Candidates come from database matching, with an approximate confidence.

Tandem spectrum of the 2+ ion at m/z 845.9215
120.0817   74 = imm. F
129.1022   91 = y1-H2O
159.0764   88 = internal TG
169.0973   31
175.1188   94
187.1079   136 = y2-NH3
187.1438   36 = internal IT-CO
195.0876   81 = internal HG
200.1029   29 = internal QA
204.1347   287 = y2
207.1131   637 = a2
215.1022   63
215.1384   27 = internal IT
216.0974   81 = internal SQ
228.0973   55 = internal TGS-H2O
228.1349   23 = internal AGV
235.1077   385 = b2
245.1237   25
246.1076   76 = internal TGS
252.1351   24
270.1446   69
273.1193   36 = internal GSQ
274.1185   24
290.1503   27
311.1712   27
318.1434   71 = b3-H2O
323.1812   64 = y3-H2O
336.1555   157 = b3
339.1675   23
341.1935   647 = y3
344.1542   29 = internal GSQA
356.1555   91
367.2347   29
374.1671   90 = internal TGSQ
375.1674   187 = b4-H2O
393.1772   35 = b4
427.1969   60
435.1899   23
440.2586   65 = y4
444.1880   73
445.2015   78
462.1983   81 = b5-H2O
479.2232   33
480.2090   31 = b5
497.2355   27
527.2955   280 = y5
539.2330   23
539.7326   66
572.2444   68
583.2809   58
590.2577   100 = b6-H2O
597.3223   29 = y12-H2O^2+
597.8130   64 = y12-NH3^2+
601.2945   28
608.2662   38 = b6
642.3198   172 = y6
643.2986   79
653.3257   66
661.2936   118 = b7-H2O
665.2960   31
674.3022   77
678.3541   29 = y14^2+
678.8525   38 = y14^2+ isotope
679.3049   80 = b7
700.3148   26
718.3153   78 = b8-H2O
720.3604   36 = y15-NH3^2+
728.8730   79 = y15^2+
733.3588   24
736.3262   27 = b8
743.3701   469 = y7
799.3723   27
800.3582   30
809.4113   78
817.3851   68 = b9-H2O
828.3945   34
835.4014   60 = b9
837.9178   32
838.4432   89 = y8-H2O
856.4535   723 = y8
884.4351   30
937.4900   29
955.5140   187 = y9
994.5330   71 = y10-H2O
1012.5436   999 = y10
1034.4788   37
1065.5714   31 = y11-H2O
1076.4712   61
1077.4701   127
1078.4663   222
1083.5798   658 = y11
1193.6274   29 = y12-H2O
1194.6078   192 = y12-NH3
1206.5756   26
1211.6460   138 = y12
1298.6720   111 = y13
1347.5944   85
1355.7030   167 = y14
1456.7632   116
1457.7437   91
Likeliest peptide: SFTGSQAGVITDSVHGK, 99%
Mods: none; Calculated mass: 1689.8322 Da; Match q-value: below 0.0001; Source protein: Aspartokinase (ask, Q0RT24); Protein's organism: Frankia alni; Neutral mass: 1689.828 Da

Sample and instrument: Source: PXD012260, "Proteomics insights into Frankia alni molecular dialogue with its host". Sample origin: Frankia alni ACN14a. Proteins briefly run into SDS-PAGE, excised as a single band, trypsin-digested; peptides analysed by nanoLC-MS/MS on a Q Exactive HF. Conditions of this sample: strain: ACN14a. The digestion used trypsin.